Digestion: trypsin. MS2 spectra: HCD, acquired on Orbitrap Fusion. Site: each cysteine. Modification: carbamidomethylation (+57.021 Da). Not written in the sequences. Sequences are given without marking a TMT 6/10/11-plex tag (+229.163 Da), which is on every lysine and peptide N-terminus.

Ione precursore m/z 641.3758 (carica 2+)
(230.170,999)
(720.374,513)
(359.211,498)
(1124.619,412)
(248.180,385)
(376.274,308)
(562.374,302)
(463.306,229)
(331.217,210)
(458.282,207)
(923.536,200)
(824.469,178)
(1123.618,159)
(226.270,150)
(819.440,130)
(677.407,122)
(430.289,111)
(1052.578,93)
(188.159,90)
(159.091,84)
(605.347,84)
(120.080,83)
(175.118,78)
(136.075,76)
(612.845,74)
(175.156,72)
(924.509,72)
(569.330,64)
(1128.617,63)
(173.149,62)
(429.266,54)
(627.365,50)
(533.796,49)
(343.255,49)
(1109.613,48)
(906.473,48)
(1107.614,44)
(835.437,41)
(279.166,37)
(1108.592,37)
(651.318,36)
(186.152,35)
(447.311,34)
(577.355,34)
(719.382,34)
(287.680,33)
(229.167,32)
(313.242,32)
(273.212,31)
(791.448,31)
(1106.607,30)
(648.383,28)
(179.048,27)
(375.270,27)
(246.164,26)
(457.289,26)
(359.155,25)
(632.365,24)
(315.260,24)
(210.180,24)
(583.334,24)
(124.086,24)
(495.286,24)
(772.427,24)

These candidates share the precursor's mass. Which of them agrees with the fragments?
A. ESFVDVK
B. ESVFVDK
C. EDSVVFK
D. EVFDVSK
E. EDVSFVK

Answer: D, EVFDVSK. Matched ions (b and y): 4 for A, 5 for B, 4 for C, 12 for D and 4 for E.

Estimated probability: 99%
Identified fragments:
120.080: immonium F
230.170: tag ion
331.217: a1
359.211: b1
376.274: y1
430.289: a2
458.282: b2
463.306: y2
562.374: y3
577.355: a3
605.347: b3
632.365: prec-18^2
677.407: y4
720.374: b4
791.448: a5
819.440: b5
824.469: y5
906.473: b6
923.536: y6